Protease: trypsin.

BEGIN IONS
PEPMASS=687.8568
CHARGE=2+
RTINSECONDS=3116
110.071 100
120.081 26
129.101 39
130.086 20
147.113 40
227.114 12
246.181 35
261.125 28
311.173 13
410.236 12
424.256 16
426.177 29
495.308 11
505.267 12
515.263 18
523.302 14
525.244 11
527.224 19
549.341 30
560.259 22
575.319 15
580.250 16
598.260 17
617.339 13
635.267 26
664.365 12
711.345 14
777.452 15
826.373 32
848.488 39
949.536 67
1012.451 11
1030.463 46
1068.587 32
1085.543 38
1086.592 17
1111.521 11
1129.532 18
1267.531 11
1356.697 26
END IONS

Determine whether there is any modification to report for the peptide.
Negative.

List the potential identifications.
1. EYFSALRDFVK: secure

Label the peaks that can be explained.
147.113 y1+
848.488 y7+
129.101 y1-H2O+
246.181 y2+
120.081 Imm-F
130.086 y1-NH3+
527.224 b4+
1129.532 b9+
598.260 b5+
580.250 b5-H2O+
777.452 y6+
711.345 b6+
664.365 y5+
1111.521 b9-H2O+

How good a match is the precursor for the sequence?
By calculation the m/z is 687.8563, which means an error of +0.8 ppm.

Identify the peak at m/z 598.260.
The ion at m/z 598.260 is b5+, corresponding to the first 5 residues (EYFSA), charge 1+.

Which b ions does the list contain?
b4, b5, b6 and b9.

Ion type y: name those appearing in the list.
y1, y2, y5, y6 and y7.